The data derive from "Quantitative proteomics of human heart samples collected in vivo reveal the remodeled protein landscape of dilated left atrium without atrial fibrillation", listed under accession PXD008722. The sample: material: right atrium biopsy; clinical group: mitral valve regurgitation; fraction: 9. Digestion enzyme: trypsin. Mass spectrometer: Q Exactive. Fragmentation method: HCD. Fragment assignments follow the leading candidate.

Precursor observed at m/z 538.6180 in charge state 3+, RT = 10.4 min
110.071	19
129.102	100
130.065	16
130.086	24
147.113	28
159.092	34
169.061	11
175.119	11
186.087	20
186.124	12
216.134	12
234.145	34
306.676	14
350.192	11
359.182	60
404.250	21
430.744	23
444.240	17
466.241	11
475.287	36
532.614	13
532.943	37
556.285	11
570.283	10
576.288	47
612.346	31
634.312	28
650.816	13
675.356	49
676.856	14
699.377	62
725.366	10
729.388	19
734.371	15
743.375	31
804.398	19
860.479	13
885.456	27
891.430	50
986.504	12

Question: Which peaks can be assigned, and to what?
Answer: 110.071 -> Imm-H | 129.102 -> y1-H2O | 130.086 -> y1-NH3 | 147.113 -> y1 | 159.092 -> Imm-W | 186.124 -> b2 | 216.134 -> y2-H2O | 234.145 -> y2 | 306.676 -> y6^2+ | 350.192 -> y7^2+ | 404.250 -> y4 | 475.287 -> y5 | 532.614 -> prec-H2O^3+ | 532.943 -> prec-NH3^3+ | 570.283 -> b10^2+ | 612.346 -> y6 | 634.312 -> b12^2+ | 650.816 -> y12^2+ | 699.377 -> y7 | 725.366 -> b14-H2O^2+ | 729.388 -> b7 | 734.371 -> b14^2+ | 743.375 -> y14^2+ | 885.456 -> y8 | 986.504 -> y9

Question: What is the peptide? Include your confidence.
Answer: KGKGEQTWSHAGISK, 99%

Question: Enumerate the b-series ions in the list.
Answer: b2, b7, b10, b12 and b14.